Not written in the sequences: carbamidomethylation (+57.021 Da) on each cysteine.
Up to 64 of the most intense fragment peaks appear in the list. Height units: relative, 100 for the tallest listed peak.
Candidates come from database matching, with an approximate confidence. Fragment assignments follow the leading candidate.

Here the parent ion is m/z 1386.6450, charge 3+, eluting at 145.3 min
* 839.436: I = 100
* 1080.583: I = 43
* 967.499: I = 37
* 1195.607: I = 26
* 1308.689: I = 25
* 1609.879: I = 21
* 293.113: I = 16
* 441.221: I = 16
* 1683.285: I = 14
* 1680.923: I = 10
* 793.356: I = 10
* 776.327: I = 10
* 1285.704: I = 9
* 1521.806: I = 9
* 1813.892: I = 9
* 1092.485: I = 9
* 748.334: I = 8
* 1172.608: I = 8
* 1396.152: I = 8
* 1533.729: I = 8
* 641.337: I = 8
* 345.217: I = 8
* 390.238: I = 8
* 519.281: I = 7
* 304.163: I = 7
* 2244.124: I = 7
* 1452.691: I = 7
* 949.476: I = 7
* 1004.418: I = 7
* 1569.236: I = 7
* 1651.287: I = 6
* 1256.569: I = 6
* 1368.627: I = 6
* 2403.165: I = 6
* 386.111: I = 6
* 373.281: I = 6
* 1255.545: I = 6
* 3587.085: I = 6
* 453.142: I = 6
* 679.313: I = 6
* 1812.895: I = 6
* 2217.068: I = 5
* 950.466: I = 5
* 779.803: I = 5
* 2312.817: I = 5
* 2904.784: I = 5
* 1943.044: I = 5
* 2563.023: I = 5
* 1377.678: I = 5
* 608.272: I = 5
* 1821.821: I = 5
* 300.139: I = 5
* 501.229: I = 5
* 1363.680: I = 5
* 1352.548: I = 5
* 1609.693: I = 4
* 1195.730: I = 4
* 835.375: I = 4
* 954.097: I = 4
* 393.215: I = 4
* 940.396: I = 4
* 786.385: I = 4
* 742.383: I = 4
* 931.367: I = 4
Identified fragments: YE internal 293.113 | PMA internal 300.139 | y2 304.163 | b3 390.238 | y3 441.221 | YEC internal 453.142 | b4 519.281 | y5 641.337 | b5 679.313 | y6 742.383 | b6-NH3 776.327 | b6 793.356 | y7 839.436 | y8-H2O 949.476 | y8-NH3 950.466 | y8 967.499 | b8-NH3 1004.418 | y9 1080.583 | b9 1092.485 | y10 1195.607 | b10 1255.545 | y11 1308.689 | b11 1368.627 | y13 1521.806 | y28(2+) 1533.729 | y29(2+) 1569.236 | y31-CH4SO(2+) 1651.287 | y31(2+) 1683.285 | y16 1812.895 | y16 isotope 1813.892 | y20 2217.068
Call: LLYECNPMAYIMEQAGGMATTGSM[Oxidation]NVLDIQPTSIHER (more likely than not) or LLYECNPMAYIMEQAGGM[Oxidation]ATTGSMNVLDIQPTSIHER (less likely) or LLYECNPMAYIM[Oxidation]EQAGGMATTGSMNVLDIQPTSIHER (less likely)
Neutral mass: 4156.913 Da

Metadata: Species of origin: Sparus aurata. Sample conditions: material: liver; trial: net handling; time: 45 days. The protease here was trypsin. These spectra were measured on Q Exactive.